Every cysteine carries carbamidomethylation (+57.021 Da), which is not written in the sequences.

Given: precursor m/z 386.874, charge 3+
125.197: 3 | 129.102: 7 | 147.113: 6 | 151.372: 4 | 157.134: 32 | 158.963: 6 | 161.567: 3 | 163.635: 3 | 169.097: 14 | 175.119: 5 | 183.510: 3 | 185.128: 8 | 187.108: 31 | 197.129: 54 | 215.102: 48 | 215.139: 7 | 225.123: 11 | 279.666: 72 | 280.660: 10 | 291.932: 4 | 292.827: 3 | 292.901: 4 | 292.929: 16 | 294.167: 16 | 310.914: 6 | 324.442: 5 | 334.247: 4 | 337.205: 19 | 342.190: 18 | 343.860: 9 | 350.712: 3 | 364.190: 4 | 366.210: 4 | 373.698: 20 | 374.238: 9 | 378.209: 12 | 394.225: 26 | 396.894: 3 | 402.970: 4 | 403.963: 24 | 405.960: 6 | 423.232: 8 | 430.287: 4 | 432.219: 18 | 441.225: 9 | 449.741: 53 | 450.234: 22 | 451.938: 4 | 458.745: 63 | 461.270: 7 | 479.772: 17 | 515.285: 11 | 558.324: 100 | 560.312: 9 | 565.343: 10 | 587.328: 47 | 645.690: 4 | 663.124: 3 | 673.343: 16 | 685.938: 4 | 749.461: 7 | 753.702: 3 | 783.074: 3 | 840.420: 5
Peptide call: ELENIKQER
Probability: 99%
Alternatives: -
Modified residues: none; Calculated monoisotopic mass: 1157.6041 Da; Matched intensity: 27%; Bond coverage: 7 of 8; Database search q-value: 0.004; Protein: Pre-mRNA-splicing factor cwf15 (cwf15, P78794); Neutral mass: 1157.600 Da; Order taken from the database: Q7-E8
Fragment matches: y7^2 at 458.745, y7-H2O^2 at 449.741, y6^2 at 394.225, y7-NH3^2 at 450.234, y5^2 at 337.205, y3 at 432.219, b2-H2O at 225.123, y8^2 at 515.285, y4^2 at 280.660, y4 at 560.312, y8^3 at 343.860, a2 at 215.139, y1 at 175.119

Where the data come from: The sample was obtained from Schizosaccharomyces pombe. The study asks which proteins associate with the essential fission yeast G-patch protein Cwf28, to place it within the spliceosome. Native Cwf28-containing complexes were isolated by tandem affinity purification from a TAP-tagged strain and identified by LC-MS/MS. Two biological replicates were each measured in technical duplicate, with no control pulldown. Sample conditions: strain: h- cwf28-TAP::KanMX4; genotype: Cwf28 C-terminally TAP-tagged; material: tandem affinity purification eluate from cells; treatment: bait: Cwf28-TAP; medium: YE + 5S, 32 °C; extract: tandem affinity purification, tryptic digest. Proteins were subjected to digestion with trypsin. Which instrument and fragmentation? LTQ Orbitrap Elite and HCD.